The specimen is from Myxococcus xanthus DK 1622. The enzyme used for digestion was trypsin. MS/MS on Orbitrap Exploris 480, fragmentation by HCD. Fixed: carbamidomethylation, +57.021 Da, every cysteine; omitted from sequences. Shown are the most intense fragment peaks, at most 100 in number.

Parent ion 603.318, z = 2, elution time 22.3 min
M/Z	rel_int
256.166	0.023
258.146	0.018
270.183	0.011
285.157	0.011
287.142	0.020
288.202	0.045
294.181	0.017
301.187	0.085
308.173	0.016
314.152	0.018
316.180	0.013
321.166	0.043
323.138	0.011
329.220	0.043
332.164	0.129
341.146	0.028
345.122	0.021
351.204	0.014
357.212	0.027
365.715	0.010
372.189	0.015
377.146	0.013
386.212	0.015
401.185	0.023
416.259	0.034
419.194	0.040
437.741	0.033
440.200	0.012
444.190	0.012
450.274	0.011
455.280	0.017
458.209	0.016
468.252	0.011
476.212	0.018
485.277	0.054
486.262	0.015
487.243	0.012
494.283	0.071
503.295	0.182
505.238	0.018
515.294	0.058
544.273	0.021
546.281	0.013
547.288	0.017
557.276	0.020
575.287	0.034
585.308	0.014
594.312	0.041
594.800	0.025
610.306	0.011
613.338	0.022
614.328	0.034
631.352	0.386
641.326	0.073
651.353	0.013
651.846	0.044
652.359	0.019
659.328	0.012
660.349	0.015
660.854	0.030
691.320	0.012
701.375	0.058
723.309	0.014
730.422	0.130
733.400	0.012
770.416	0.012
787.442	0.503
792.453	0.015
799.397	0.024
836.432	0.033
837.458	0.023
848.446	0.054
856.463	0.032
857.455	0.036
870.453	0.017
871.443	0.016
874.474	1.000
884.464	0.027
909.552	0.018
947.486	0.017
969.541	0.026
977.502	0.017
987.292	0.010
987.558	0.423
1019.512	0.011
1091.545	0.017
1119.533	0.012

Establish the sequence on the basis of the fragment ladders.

Precursor m/z 603.318, charge 2+, neutral mass 1204.621 Da.

From the C-terminus, the y series, with water plus one proton (19.018) as its origin:
y2 288.202: +269.184 = perhaps L/I + R (order unknown)
y3 416.259: +128.057 = Q
y4 503.295: +87.036 = S
y5 631.352: +128.057 = Q
y6 730.422: +99.070 = V
y7 787.442: +57.020 = G
y8 874.474: +87.032 = S
y9 987.558: +113.084 = L/I
MH+ - last y ion: 218.07 = perhaps A + M(+15.99), or M + S (order unknown)

b ladder (N-terminus first), start = proton (1.007):
b? 332.164: +331.157 = a stretch of undetermined residues
b? 419.194: +87.030 = S
b? 476.212: +57.018 = G
b? 575.287: +99.075 = V

From these steps alone: <218.07>LSGVQSQ<269.184>. Mass does not tell L from I, so L stands for either.

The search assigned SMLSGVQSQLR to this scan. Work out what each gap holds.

Gap 218.07 -> SM (218.073)
Gap 269.184 -> LR (269.185)
Whole peptide: calculated 1204.623 Da, measured 1204.621.

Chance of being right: 0.99
Peak labels: 258.146 int(LSG), 285.157 int(GVQ), 288.202 y2, 314.152 b3-H2O, 316.180 y5++, 332.164 b3, 357.212 int(LSGV), 365.715 y6++, 372.189 int(SGVQ), 401.185 b4-H2O, 416.259 y3, 419.194 b4, 437.741 y8++, 458.209 b5-H2O, 476.212 b5, 485.277 y4-H2O, 486.262 y4-NH3, 494.283 y9++, 503.295 y4, 547.288 a6, 557.276 b6-H2O, 575.287 b6, 594.312 precursor-H2O++, 594.800 precursor-NH3++, 613.338 y5-H2O, 614.328 y5-NH3, 631.352 y5, 730.422 y6, 770.416 y7-NH3, 787.442 y7, 856.463 y8-H2O, 857.455 y8-NH3, 874.474 y8, 969.541 y9-H2O, 987.558 y9